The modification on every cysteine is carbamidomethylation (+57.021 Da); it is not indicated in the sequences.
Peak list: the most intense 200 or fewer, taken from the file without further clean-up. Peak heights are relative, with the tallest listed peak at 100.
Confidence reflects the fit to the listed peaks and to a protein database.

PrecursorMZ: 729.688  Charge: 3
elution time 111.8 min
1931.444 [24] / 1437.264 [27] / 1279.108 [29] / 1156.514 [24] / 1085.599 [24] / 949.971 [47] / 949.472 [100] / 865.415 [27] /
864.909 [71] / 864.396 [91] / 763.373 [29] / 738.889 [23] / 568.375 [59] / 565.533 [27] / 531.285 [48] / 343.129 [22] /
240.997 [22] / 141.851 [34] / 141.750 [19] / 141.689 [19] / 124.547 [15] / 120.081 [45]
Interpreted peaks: y4 at 568.38, y9++ at 531.29, y13++ at 763.37, y15++ at 864.40, y17++ at 949.47, Imm-F at 120.08, y17++ isotope at 949.97
Interpretation: AAFGISDSYVDGSSFDPQR(+6.02)R(+6.02), 0.90
PTMs: a heavy SILAC label on R19 and a heavy SILAC label on R20
Molecular formula: C82[13C]12H139N27O33
Calculated monoisotopic mass: 2186.0431 Da
Explained intensity: 51%
Backbone bonds with an ion: 5 of 19
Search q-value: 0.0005
Protein: Serine/arginine repetitive matrix protein 2 (SRRM2, Q9UQ35)
Residues: 137-156
Observed mass: 2186.042 Da

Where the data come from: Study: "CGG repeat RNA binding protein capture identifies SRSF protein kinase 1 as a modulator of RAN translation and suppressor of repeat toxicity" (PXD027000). Species of origin: Homo sapiens. Sample conditions: strain: HEK293T; material: cells; extract: FLAG pull-down of PP7-tagged RNA. The proteins underwent trypsin digestion. MS instrument: Orbitrap Fusion | fragmentation: HCD.